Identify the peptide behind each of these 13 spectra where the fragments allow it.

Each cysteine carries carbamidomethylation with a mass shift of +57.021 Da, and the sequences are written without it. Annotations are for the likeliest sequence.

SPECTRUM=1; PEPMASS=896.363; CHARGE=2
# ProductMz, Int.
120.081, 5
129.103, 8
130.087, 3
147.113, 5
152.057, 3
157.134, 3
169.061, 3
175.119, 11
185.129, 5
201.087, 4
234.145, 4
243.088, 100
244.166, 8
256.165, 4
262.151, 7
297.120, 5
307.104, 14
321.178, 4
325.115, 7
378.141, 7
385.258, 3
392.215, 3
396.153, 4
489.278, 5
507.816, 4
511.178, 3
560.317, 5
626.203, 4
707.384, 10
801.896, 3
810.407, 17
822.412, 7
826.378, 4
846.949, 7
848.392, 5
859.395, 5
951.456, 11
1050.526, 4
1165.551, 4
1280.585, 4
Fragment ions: 951.456 is y8, 175.119 is y1, 707.384 is y6, 262.151 is y2, 822.412 is y7, 560.317 is y5, 489.278 is y4, 120.081 is immonium F, 1280.585 is y11, 1050.526 is y9, 1165.551 is y10, 169.061 is b2-18
Best candidate: EGSS[+79.9663]ADDVEDFANISR (50%); EGS[+79.9663]SADDVEDFANISR (40%)

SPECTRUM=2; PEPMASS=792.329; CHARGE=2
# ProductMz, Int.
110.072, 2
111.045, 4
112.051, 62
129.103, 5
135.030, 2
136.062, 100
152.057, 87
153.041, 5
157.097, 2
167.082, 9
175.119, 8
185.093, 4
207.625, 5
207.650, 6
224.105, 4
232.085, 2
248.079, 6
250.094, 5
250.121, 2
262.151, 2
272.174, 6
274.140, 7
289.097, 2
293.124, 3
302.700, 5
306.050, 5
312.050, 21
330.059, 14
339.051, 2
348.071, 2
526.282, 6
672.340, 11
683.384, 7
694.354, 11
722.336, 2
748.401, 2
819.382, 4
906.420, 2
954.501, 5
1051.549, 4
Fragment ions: 175.119 is y1, 683.384 is y7, 526.282 is y11^2+, 954.501 is y10, 1051.549 is y11, 262.151 is y2
Best candidate: TS[+79.9663]PS[+79.9663]PPSSPGPAVSR (60%); T[+79.9663]SPS[+79.9663]PPSSPGPAVSR (15%); T[+79.9663]S[+79.9663]PSPPSSPGPAVSR (10%)

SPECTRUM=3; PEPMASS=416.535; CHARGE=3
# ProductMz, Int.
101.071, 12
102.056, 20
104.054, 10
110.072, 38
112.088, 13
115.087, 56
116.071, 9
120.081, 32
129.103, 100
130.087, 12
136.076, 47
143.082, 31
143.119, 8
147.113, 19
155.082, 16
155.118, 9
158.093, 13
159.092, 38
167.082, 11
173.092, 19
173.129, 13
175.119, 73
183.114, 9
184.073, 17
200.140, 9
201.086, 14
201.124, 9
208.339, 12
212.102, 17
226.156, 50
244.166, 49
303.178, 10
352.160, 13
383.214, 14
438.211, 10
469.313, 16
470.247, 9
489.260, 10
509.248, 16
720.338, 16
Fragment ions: 175.119 is y1, 226.156 is b2, 110.072 is immonium H, 383.214 is y3, 158.093 is y1-17, 112.088 is immonium R-17, 470.247 is y4
Best candidate: KPSLS[+79.9663]NASHAR (45%); KPS[+79.9663]LSNASHAR (40%); another sequence or form (15%)

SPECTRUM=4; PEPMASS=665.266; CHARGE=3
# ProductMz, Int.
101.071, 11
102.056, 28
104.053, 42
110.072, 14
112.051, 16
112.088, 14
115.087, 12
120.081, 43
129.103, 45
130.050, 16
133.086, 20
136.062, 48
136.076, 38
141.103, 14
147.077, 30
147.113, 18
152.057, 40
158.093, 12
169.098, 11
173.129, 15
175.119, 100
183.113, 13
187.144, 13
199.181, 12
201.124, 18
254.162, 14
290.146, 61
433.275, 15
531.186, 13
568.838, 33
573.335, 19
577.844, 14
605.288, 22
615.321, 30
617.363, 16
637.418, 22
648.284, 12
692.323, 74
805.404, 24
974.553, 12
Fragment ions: 175.119 is y1, 692.323 is y6, 290.146 is y2, 104.053 is immonium M, 805.404 is y7, 605.288 is y5, 112.088 is immonium R-17, 531.186 is b6-98, 158.093 is y1-17
Best candidate: ASMS[+79.9663]GDVSDAGMISSLDDR (45%); AS[+79.9663]MSGDVSDAGMISSLDDR (35%); ASMSGDVS[+79.9663]DAGMISSLDDR (10%)

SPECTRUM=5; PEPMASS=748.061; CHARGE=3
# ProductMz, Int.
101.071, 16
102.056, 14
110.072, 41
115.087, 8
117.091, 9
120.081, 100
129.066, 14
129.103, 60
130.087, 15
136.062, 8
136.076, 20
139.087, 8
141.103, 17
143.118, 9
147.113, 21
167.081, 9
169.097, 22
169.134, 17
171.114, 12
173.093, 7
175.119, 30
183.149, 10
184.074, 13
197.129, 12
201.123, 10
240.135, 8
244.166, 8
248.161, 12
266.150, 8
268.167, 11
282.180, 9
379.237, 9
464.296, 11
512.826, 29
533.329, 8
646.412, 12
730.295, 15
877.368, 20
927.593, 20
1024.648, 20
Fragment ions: 120.081 is immonium F, 129.103 is y1-18, 512.826 is y10^2+, 169.097 is int. PA, 147.113 is y1, 877.368 is b8, 927.593 is y9, 1024.648 is y10, 141.103 is int. PA-28, 101.071 is int. GA-28, 130.087 is y1-17, 730.295 is b7, 129.066 is int. GA, 102.056 is immonium E, 248.161 is y2, 646.412 is y6, 464.296 is y9^2+, 379.237 is int. PPAL, 282.180 is int. PAL, 266.150 is int. PPA, 533.329 is y5, 173.093 is int. AT
Best candidate: NGDKADEFVGANPPALLATITK (90%)
Modified residues: none

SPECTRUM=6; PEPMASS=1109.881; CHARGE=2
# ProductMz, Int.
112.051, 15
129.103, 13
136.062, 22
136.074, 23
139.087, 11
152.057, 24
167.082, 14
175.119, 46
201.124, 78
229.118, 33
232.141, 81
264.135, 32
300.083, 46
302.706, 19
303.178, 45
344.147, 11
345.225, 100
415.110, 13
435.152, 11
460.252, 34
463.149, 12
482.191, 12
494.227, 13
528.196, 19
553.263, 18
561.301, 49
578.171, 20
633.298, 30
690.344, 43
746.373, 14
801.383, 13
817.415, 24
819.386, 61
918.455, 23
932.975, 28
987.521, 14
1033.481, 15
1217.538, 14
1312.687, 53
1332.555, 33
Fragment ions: 345.225 is y3, 232.141 is y2, 201.124 is a2, 819.386 is y7, 561.301 is y5, 175.119 is y1, 690.344 is y6, 460.252 is y4, 229.118 is b2, 1332.555 is y12-98, 136.074 is immonium Y, 918.455 is y8, 528.196 is b5-98, 1033.481 is y9, 1217.538 is y11-98, 801.383 is y7-18, 344.147 is b3
Best candidate: DLDS[+79.9663]DYDS[+79.9663]DDVEETDIGR (95%); DLDSDY[+79.9663]DS[+79.9663]DDVEETDIGR (5%)
Modified residues: phosphorylation on S4 and phosphorylation on S8

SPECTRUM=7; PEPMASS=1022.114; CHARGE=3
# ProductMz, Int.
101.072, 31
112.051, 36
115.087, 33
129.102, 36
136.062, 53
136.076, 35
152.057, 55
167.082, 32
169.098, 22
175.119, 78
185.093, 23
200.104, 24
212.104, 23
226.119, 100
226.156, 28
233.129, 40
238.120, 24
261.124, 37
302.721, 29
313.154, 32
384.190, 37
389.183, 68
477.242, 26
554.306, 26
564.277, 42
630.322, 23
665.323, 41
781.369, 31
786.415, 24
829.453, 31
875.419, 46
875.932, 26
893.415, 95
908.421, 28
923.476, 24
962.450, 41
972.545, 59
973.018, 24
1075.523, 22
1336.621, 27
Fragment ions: 893.415 is y8, 175.119 is y1, 389.183 is int. PYQ, 564.277 is y5, 665.323 is y6, 384.190 is int. PSAQ, 136.076 is immonium Y, 313.154 is int. PQS, 781.369 is y15-98^2+, 101.072 is immonium Q, 908.421 is b8, 1336.621 is y13-98, 477.242 is y4, 630.322 is int. PYQAGL, 1075.523 is y10-98
Best candidate: YDPYQAGLNPSAQPQSSSIS[+79.9663]PMTSSQSR (90%)
Modified residues: phosphorylation on S20

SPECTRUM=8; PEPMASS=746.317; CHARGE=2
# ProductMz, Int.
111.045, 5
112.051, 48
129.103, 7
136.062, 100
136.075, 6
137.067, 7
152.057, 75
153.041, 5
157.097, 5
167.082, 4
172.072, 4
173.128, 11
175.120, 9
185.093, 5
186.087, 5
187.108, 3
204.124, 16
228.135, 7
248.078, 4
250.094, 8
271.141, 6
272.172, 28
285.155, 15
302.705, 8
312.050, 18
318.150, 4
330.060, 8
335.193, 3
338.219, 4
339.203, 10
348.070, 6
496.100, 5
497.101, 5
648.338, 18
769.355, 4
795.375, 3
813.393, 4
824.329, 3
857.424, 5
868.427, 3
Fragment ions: 272.172 is y2, 285.155 is b3, 175.120 is y1, 228.135 is b2, 824.329 is y8-18
Best candidate: LNGVVS[+79.9663]GSGSTT[+79.9663]PR (45%); LNGVVS[+79.9663]GSGS[+79.9663]TTPR (15%); LNGVVSGS[+79.9663]GSTT[+79.9663]PR (5%); LNGVVS[+79.9663]GSGST[+79.9663]TPR (5%); another sequence or form (30%)

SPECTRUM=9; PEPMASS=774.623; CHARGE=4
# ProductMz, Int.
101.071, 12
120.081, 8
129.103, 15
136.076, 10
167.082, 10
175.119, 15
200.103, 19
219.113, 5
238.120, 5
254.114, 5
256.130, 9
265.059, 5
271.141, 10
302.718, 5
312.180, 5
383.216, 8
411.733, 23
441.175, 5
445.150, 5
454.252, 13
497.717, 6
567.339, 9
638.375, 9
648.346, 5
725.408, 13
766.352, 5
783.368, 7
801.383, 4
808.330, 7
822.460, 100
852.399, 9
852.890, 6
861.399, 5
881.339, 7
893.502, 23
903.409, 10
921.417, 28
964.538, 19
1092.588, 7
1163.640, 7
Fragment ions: 822.460 is y8, 921.417 is b9, 411.733 is y8^2+, 893.502 is y9, 200.103 is int. AQ, 964.538 is y10, 175.119 is y1, 454.252 is y4, 725.408 is y7, 101.071 is immonium Q, 136.076 is immonium Y, 903.409 is b9-18, 271.141 is int. AQA, 638.375 is y6, 256.130 is int. APS, 567.339 is y5, 383.216 is y3, 808.330 is b8, 1092.588 is y11, 1163.640 is y12, 238.120 is int. APS-18, 312.180 is y2, 861.399 is b17-98^2+, 265.059 is int. PS[+79.9663], 219.113 is y4-17^2+
Best candidate: KTMMDGGSLPS[+79.9663]PTYTATIAQAAPSAIAAHR (60%); KTMMDGGSLPSPTYT[+79.9663]ATIAQAAPSAIAAHR (10%); KTMMDGGSLPSPT[+79.9663]YTATIAQAAPSAIAAHR (10%); KTMMDGGSLPSPTYTAT[+79.9663]IAQAAPSAIAAHR (10%)

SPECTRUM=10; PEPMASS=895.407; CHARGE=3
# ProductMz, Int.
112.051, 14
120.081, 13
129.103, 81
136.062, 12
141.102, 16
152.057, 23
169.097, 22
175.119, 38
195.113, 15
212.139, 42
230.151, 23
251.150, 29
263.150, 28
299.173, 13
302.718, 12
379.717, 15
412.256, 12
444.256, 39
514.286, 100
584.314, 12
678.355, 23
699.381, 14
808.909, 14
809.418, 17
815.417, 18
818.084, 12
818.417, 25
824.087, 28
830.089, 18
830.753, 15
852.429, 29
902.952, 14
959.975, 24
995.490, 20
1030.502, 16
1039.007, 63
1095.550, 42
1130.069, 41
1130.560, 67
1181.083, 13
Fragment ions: 514.286 is y10^2+, 1039.007 is y21-98^2+, 1095.550 is y22-98^2+, 212.139 is b2-18, 444.256 is y4, 175.119 is y1, 852.429 is y17-98^2+, 959.975 is y19-98^2+, 230.151 is b2, 678.355 is y14-98^2+, 169.097 is int. PA, 995.490 is y20-98^2+, 809.418 is y16-98^2+ isotope, 141.102 is int. PA-28, 379.717 is y7^2+, 902.952 is y18-98^2+, 808.909 is y16-98^2+, 120.081 is immonium F, 299.173 is b3-98, 412.256 is b4-98, 584.314 is y12-98^2+
Best candidate: KTS[+79.9663]ISANTSNFSTAS[+79.9663]PATASRPATR (85%); KT[+79.9663]SISANTSNFSTAS[+79.9663]PATASRPATR (5%)
Modified residues: phosphorylation on S3 and phosphorylation on S15

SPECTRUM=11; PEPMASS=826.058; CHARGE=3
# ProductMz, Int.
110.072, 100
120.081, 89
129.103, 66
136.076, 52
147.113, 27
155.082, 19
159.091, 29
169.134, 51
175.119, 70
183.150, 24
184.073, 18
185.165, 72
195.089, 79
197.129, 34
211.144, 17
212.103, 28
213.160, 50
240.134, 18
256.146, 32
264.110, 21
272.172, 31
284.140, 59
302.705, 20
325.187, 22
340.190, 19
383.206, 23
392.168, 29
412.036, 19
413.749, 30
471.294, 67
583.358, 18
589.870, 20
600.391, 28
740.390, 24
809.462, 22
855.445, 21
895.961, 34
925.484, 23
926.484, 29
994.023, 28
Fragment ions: 110.072 is immonium H, 120.081 is immonium F, 195.089 is b2, 175.119 is y1, 136.076 is immonium Y, 169.134 is int. PV-28, 197.129 is int. PV, 895.961 is y15^2+, 272.172 is y2, 413.749 is y7^2+, 392.168 is b7^2+, 994.023 is y17^2+, 183.150 is int. IP-28, 740.390 is y12^2+, 325.187 is int. QPV, 809.462 is y7-17, 264.110 is b3-98, 583.358 is y5, 211.144 is int. IP
Best candidate: HGS[+79.9663]QPVPVDVEFYDSRPTIPR (99%)
Modified residues: phosphorylation on S3

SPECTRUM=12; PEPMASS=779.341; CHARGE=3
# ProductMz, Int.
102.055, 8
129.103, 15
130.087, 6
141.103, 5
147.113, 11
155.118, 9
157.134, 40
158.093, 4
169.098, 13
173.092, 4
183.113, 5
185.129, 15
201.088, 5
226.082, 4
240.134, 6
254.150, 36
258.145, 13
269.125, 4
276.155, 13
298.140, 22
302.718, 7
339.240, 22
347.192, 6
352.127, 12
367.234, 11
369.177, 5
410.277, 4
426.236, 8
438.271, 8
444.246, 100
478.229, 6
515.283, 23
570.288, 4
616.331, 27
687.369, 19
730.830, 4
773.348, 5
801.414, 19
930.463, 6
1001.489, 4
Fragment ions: 444.246 is y4, 157.134 is a2, 254.150 is b3-98, 616.331 is y6, 515.283 is y5, 298.140 is int. PAE, 687.369 is y7, 801.414 is y8, 129.103 is y1-18, 185.129 is b2, 169.098 is int. AP, 276.155 is y2, 258.145 is y5^2+, 352.127 is b3, 367.234 is b4-98, 147.113 is y1, 102.055 is immonium E, 426.236 is y4-18, 438.271 is b5-98, 240.134 is int. APA, 130.087 is y1-17, 347.192 is y3, 201.088 is int. AE, 141.103 is int. AP-28, 369.177 is int. APAE, 173.092 is int. AT, 1001.489 is y10
Best candidate: ALS[+79.9663]LASTKGGSS[+79.9663]DAENATAPAEK (30%); ALS[+79.9663]LASTKGGS[+79.9663]SDAENATAPAEK (30%); ALS[+79.9663]LAS[+79.9663]TKGGSSDAENATAPAEK (20%); ALS[+79.9663]LAST[+79.9663]KGGSSDAENATAPAEK (10%)

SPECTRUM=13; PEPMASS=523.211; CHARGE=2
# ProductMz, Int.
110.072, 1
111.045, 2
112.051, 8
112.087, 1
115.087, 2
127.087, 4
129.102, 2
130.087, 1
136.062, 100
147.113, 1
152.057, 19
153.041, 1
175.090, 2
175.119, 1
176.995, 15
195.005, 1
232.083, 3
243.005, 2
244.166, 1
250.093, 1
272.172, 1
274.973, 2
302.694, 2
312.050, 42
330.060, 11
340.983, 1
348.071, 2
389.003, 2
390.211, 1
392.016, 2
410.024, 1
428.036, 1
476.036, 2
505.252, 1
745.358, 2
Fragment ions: 745.358 is y8-98, 175.090 is a2, 175.119 is y1, 390.211 is y4, 112.087 is immonium R-17
Best candidate: AMS[+79.9663]ASQAGSR (55%); AMSAS[+79.9663]QAGSR (30%)

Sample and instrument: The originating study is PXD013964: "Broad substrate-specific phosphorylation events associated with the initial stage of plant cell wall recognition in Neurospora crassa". Organism of origin: Neurospora crassa. Cleaved with trypsin. Acquisition was done on Q Exactive.